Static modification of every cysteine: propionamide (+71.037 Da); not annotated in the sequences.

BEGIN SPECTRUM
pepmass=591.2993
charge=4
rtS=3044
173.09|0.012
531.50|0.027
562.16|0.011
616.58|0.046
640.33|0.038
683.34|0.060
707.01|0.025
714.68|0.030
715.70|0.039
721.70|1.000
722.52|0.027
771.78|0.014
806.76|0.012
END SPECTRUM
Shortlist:
* SIDEAYHEEGGIAILHGNLAPR	90%
Matched intensity: 85%; Backbone bonds with an ion: 4 of 21; Neutral mass: 2361.168 Da
Fragment assignments: 173.09 a2, 531.50 y10^2, 640.33 y18^3, 683.34 y19^3, 721.70 y20^3

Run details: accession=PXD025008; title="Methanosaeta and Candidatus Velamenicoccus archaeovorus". Sample conditions: run type: fraction series; organism: Methanosaeta and Candidatus Velamenicoccus archaeovorus (enrichment culture); material: cells; medium: methanogenic medium with limonene as carbon source; extract: 10 000 S pellet (10kS cells); fraction: gel slice 02. The digest was prepared with trypsin. Tandem mass spectra were obtained on LTQ Orbitrap Velos by means of CID fragmentation. Expect fragment mass errors of up to 0.5 m/z.